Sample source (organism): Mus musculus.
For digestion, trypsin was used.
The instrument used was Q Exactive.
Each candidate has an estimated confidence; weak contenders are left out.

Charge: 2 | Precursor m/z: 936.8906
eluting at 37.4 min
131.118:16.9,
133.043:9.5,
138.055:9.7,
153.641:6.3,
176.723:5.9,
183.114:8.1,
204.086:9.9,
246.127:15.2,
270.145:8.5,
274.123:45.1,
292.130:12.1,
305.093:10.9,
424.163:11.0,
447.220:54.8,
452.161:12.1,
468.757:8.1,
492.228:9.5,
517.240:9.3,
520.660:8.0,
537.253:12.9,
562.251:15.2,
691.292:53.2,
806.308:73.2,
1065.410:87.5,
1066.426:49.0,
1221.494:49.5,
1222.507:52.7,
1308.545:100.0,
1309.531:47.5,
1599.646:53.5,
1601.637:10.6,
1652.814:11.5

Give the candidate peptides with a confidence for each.
  LC(cam)SGFSGVC(cam)VDEDGNEK | 99%

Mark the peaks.
133.043,C(cam) immonium
246.127,a2
274.123,b2
292.130,SGF internal
305.093,C(cam)SG internal
447.220,y4
452.161,C(cam)SGF internal
562.251,y5
691.292,y6
806.308,y7
1065.410,y9
1221.494,y11
1222.507,y11 isotope
1308.545,y12
1599.646,y15

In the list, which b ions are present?
b2.

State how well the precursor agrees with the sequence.
The error is 0.0 ppm relative to the theoretical m/z of 936.8906.